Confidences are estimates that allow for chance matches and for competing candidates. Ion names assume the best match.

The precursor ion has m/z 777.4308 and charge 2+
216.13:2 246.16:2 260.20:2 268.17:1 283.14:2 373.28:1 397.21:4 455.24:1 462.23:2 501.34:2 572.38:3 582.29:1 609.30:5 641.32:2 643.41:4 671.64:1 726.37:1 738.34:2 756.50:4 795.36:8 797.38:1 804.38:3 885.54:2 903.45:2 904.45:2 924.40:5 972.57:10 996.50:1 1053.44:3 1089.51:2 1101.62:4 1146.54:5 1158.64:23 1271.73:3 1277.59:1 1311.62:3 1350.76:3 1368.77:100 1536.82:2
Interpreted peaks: y2 +LK (260.20) | y3 +L (373.28) | y4 +Q (501.34) | y5 +A (572.38) | y6 +A (643.41) | y7 +I (756.50) | y8 +E (885.54) | y9 +S (972.57) | y10 +E (1101.62) | y11 +G (1158.64) | y12 +L (1271.73) | y13 +P (1368.77) | b3 +GQP (283.14) | b6 +LGE (582.29) | y13-H2O (1350.76) | PLG internal (268.17) | PLGE internal (397.21)
Putative peptide: GQPLGESEIAAQLLK
Probability correct: 0.99
Modifications: none
Elemental formula: C68H116N18O23
Calculated monoisotopic mass: 1552.8461 Da
Precursor mass error: +0.6 ppm
Share of listed intensity explained: 75%
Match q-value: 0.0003
Protein: Choline/carnitine acyltransferase domain-containing protein (NEMVEDRAFT_v1g416, A7T6K7)
Protein positions: 166-180
Neutral mass: 1552.847 Da
Order taken from the database: G1-Q2, L14-K15

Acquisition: Source organism: Nematostella vectensis. The digest was prepared with trypsin. The mass spectrometer used for acquisition was Q Exactive. Multiply charged fragments may be listed at their singly charged m/z, since the data were charge-deconvoluted.